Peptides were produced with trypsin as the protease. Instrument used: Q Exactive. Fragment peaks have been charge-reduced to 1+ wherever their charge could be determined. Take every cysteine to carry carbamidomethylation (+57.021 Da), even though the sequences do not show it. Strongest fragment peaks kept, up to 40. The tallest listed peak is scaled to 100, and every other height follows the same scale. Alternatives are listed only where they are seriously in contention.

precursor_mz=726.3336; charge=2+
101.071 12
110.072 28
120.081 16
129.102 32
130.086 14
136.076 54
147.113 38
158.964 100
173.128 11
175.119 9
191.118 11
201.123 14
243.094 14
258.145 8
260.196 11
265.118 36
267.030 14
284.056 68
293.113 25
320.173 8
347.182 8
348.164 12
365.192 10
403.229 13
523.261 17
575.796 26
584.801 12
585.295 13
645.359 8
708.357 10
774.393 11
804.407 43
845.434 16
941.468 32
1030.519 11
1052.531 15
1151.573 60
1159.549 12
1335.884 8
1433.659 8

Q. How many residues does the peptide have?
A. Residue count: 13.

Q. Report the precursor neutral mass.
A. With 1.00728 as the proton mass, (m/z − 1.00728) × 2 = 1450.653 Da.

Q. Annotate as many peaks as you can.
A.
  147.113 y(1) +K
  403.229 y(4) +GAQ
  645.359 y(6) +LE
  774.393 y(7) +E
  845.434 y(8) +A
  1030.519 y(10) +GQ
  1159.549 y(11) +E
  293.113 b(2) +YE
  129.102 y(1)-H2O
  130.086 y(1)-NH3
  258.145 y(2)-NH3
  265.118 a(2)
  101.071 imm(Q)
  136.076 imm(Y)

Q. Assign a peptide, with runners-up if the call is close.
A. YEEGQAELEGAQK
Est. probability: 0.99

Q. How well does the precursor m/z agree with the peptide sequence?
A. The theoretical m/z is 726.3361, which gives an error of -3.4 ppm.